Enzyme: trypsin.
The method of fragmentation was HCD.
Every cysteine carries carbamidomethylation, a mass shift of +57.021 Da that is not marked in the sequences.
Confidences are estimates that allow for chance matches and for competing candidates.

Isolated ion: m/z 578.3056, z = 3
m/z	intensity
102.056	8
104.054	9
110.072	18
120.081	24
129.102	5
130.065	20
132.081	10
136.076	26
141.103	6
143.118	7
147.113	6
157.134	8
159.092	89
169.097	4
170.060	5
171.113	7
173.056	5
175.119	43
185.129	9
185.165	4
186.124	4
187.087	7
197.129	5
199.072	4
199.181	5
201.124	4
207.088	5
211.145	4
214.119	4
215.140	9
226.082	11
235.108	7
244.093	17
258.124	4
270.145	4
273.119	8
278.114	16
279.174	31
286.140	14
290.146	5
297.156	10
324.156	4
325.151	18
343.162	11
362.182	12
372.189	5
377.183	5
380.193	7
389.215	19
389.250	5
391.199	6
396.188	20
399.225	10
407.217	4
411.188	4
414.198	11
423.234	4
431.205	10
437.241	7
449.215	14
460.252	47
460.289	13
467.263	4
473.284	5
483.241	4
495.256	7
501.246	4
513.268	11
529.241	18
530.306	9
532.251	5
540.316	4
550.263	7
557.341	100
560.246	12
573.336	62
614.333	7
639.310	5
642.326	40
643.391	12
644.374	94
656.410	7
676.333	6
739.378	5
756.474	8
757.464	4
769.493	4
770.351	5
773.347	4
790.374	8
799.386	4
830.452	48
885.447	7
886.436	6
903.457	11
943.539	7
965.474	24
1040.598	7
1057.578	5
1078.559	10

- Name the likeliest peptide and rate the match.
  ENVAVYNLWALAVDR (99%)

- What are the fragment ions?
  175.119 [y1]; 290.146 [y2]; 389.215 [y3]; 460.252 [y4]; 573.336 [y5]; 644.374 [y6]; 830.452 [y7]; 943.539 [y8]; 1057.578 [y9]; 244.093 [b2]; 343.162 [b3]; 414.198 [b4]; 513.268 [b5]; 676.333 [b6]; 790.374 [b7]; 903.457 [b8]; 273.119 [y2-17]; 372.189 [y3-17]; 407.217 [y7-17^2+]; 226.082 [b2-18]; 325.151 [b3-18]; 396.188 [b4-18]; 495.256 [b5-18]; 773.347 [b7-17]; 885.447 [b8-18]; 886.436 [b8-17]; 102.056 [a1]; 143.118 [internal-VA-28]; 157.134 [internal-AL-28]; 171.113 [internal-VA]; 185.129 [internal-AL]; 186.124 [internal-NV-28]; 214.119 [internal-NV]; 258.124 [internal-WA]; 278.114 [internal-YN]; 286.140 [internal-AVD]; 377.183 [internal-VYN]; 391.199 [internal-YNL]; 399.225 [internal-LAVD]; 136.076 [Y immonium]; 159.092 [W immonium]

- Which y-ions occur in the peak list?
  y1, y2, y3, y4, y5, y6, y7, y8 and y9.

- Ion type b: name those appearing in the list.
  b2, b3, b4, b5, b6, b7 and b8.

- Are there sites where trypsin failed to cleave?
  None.

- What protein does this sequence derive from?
  Cadherin EGF LAG seven-pass G-type receptor 1 (CELSR1, Q9NYQ6), residues 959 to 973.